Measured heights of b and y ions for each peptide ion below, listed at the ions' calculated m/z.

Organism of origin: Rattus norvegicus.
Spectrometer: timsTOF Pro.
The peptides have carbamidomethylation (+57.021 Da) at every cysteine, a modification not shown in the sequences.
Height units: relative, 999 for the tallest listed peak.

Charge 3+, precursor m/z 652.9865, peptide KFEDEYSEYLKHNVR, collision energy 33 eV
327.196 [458] (y5^2+)
383.738 [625] (y6^2+)
388.230 [393] (y3)
405.213 [380] (b3)
520.240 [367] (b4)
525.289 [309] (y4)
573.307 [567] (y9^2+)
596.246 [309] (b9^2+)
649.283 [432] (b5)
653.384 [322] (y5)
716.835 [258] (b11^2+)
719.360 [864] (y11^2+)
766.468 [548] (y6)
776.873 [599] (y12^2+)
812.346 [335] (b6)
841.394 [999] (y13^2+)
842.386 [335] (b13^2+)
899.378 [258] (b7)
914.929 [644] (y14^2+)
929.532 [155] (y7)
1028.421 [161] (b8)
1058.574 [290] (y8)

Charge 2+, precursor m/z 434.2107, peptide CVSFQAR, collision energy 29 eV
246.156 [276] (y2)
374.215 [255] (y3)
521.283 [385] (y4)
608.315 [999] (y5)
693.302 [269] (b6)
707.383 [293] (y6)

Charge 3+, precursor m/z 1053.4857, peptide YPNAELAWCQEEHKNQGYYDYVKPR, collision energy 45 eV
575.246 [764] (b5)
662.398 [744] (y5)
688.330 [793] (b6)
701.841 [999] (y11^2+)
945.446 [215] (b8)
1105.477 [245] (b9)
1107.505 [509] (y17^2+)
1200.545 [460] (y18^2+)
1236.063 [490] (y19^2+)
1249.029 [509] (b20^2+)
1357.127 [558] (y21^2+)
1392.645 [470] (y22^2+)

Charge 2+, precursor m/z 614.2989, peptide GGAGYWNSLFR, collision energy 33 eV
322.187 [599] (y2)
406.172 [494] (b5)
435.271 [810] (y3)
522.303 [999] (y4)
592.251 [347] (b6)
636.346 [452] (y5)
793.326 [273] (b8)
822.426 [757] (y6)
906.410 [452] (b9)
985.489 [305] (y7)
1042.510 [473] (y8)
1113.548 [641] (y9)

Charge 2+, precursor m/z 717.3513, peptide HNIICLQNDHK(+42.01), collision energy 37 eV
252.109 [801] (b2)
326.182 [687] (y2)
365.193 [562] (b3)
441.209 [531] (y3)
478.277 [759] (b4)
555.252 [687] (y4)
638.308 [531] (b5)
683.311 [520] (y5)
751.392 [520] (b6)
796.395 [978] (y6)
879.451 [999] (b7)
956.425 [614] (y7)
993.493 [479] (b8)
1069.510 [645] (y8)
1108.520 [552] (b9)
1182.594 [375] (y9)
1296.636 [520] (y10)

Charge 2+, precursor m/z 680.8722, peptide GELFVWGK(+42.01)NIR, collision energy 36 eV
288.203 [178] (y2)
300.155 [440] (b3)
402.246 [480] (y3)
447.224 [351] (b4)
546.292 [435] (b5)
572.352 [455] (y4)
629.373 [999] (y5)
732.372 [208] (b6)
789.393 [267] (b7)
815.452 [752] (y6)
914.521 [628] (y7)
1061.589 [307] (y8)
1174.673 [228] (y9)

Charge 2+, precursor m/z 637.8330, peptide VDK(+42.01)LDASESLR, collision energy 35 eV
215.103 [177] (b2)
288.203 [422] (y2)
375.235 [565] (y3)
385.208 [462] (b3)
498.292 [108] (b4)
504.278 [314] (y4)
591.310 [360] (y5)
613.319 [245] (b5)
662.347 [514] (y6)
777.374 [999] (y7)
890.458 [325] (y8)
987.463 [188] (b9)
1060.563 [377] (y9)
1175.590 [400] (y10)

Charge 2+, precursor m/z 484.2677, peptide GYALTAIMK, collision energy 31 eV
278.153 [511] (y2)
391.237 [999] (y3)
462.274 [725] (y4)
506.261 [466] (b5)
563.322 [740] (y5)
676.406 [348] (y6)
747.443 [873] (y7)

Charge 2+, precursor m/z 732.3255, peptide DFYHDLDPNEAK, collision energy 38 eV
218.150 [538] (y2)
263.103 [184] (b2)
347.193 [845] (y3)
461.235 [522] (y4)
558.288 [638] (y5)
563.225 [292] (b4)
673.315 [377] (y6)
678.252 [461] (b5)
786.399 [999] (y7)
791.336 [500] (b6)
901.426 [722] (y8)
906.363 [922] (b7)
1003.416 [85] (b8)
1038.485 [561] (y9)
1117.458 [200] (b9)
1201.548 [538] (y10)
1246.501 [430] (b10)
1317.538 [353] (b11)

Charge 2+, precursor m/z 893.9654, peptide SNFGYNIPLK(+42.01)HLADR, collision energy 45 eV
202.082 [630] (b2)
349.151 [386] (b3)
361.183 [546] (y3)
406.172 [462] (b4)
474.267 [722] (y4)
569.235 [646] (b5)
611.326 [697] (y5)
683.278 [369] (b6)
781.432 [554] (y6)
796.362 [630] (b7)
894.516 [420] (y7)
991.568 [999] (y8)
1104.652 [512] (y9)
1218.695 [294] (y10)
1313.664 [336] (b11)
1381.759 [327] (y11)
1426.748 [160] (b12)
1612.812 [285] (b14)

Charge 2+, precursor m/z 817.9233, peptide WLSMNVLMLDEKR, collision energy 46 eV
300.171 [129] (b2)
387.203 [364] (b3)
432.257 [347] (y3)
547.283 [946] (y4)
660.367 [253] (y5)
731.354 [276] (b6)
791.408 [129] (y6)
844.439 [235] (b7)
904.492 [999] (y7)
1003.560 [411] (y8)
1117.603 [188] (y9)
1248.644 [129] (y10)
1335.676 [118] (y11)
1448.760 [129] (y12)